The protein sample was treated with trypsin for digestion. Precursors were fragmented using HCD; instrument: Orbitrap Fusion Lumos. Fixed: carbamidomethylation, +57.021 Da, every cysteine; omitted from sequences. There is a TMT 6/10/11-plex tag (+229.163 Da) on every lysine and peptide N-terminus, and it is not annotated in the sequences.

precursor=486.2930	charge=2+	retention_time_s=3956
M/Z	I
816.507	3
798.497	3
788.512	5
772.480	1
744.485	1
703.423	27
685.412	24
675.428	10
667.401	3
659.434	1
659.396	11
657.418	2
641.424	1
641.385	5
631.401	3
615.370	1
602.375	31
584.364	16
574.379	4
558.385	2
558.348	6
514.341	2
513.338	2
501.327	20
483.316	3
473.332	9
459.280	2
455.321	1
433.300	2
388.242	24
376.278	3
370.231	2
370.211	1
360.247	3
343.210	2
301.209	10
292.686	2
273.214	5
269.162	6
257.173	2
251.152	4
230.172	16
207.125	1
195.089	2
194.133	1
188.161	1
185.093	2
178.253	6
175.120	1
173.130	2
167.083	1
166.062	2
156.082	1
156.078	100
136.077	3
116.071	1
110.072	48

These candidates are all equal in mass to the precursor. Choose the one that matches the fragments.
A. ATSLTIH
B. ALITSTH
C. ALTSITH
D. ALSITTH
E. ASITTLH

E; ASITTLH. Count the b and y ions that match: 7 for A, 3 for B, 5 for C, 4 for D and 9 for E.

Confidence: 0.99
Identified fragments: 110.072 [Imm-H], 156.078 [y(1)], 230.172 [tag ion], 251.152 [y(2)-H2O], 269.162 [y(2)], 273.214 [a(1)], 301.209 [b(1)], 360.247 [a(2)], 370.211 [y(3)], 370.231 [b(2)-H2O], 388.242 [b(2)], 473.332 [a(3)], 483.316 [b(3)-H2O], 501.327 [b(3)], 574.379 [a(4)], 584.364 [b(4)-H2O], 602.375 [b(4)], 675.428 [a(5)], 685.412 [b(5)-H2O], 703.423 [b(5)], 788.512 [a(6)], 798.497 [b(6)-H2O], 816.507 [b(6)]